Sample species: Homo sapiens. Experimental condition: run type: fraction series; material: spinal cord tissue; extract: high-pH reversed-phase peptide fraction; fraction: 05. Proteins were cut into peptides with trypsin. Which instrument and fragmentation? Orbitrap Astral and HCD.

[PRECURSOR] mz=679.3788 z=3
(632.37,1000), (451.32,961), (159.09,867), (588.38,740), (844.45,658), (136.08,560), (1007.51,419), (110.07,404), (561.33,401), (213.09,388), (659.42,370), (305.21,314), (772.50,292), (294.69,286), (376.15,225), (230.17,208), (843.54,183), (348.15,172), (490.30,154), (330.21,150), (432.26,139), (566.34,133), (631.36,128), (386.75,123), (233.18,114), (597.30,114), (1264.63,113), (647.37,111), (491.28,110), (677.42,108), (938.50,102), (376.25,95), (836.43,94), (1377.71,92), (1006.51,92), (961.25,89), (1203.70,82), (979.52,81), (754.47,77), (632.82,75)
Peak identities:
  110.07 imm H
  136.08 imm Y
  159.09 imm W
  213.09 internal PD
  294.69 y2 2+
  305.21 whole tag
  330.21 y3 2+
  376.15 internal PDY
  376.25 b1
  386.75 y4 2+
  451.32 y1
  490.30 b3
  561.33 b4
  588.38 y2
  632.37 b5
  659.42 y3
  772.50 y4
  843.54 y5
  844.45 b7
  979.52 a8
  1007.51 b8
  1264.63 b10
  1377.71 b11
What it could be:
- (tmtpro)-AGGAAPDYWALAHK(tmtpro) 99%
Modified residues: a TMTpro tag on the N-terminus and a TMTpro tag on K14
Monoisotopic mass: 2035.1136 Da
Mass error: +0.5 ppm
Explained intensity: 82%
Bonds covered: 11 of 13
Protein: IQ motif and SEC7 domain-containing protein 1 (IQSEC1, Q6DN90)
Location: 336-349
Organism: Homo sapiens
Neutral mass: 2035.115 Da